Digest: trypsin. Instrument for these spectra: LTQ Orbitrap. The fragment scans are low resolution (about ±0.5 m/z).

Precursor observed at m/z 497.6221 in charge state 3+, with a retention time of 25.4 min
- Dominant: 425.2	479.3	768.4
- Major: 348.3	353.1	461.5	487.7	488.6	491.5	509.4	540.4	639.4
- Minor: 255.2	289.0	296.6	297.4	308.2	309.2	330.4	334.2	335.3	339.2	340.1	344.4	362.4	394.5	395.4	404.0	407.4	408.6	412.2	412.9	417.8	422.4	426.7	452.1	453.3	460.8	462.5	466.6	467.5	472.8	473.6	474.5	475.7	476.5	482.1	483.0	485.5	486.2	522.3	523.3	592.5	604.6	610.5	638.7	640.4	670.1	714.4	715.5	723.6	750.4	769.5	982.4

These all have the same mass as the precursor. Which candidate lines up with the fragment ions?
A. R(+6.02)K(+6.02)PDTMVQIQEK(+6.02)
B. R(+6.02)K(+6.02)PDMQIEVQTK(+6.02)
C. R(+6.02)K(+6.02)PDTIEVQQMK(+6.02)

Candidate C, R(+6.02)K(+6.02)PDTIEVQQMK(+6.02). Count the b and y ions that match: 10 for A, 13 for B and 17 for C.

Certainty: 99%
Annotation:
  255.2 b4 2+
  297.4 b2
  362.4 b6 2+
  412.2 y3
  417.8 b7-H2O 2+
  426.7 b7 2+
  467.5 b8-H2O 2+
  476.5 b8 2+
  509.4 b4
  522.3 y4-H2O
  523.3 y4-NH3
  540.4 y4 or b9 2+
  592.5 b5-H2O
  604.6 b10 2+
  610.5 b5
  639.4 y5
  640.4 y5 iso1
  670.1 b11 2+
  723.6 b6
  750.4 y6-H2O
  768.4 y6
  769.5 y6 iso1
  982.4 y8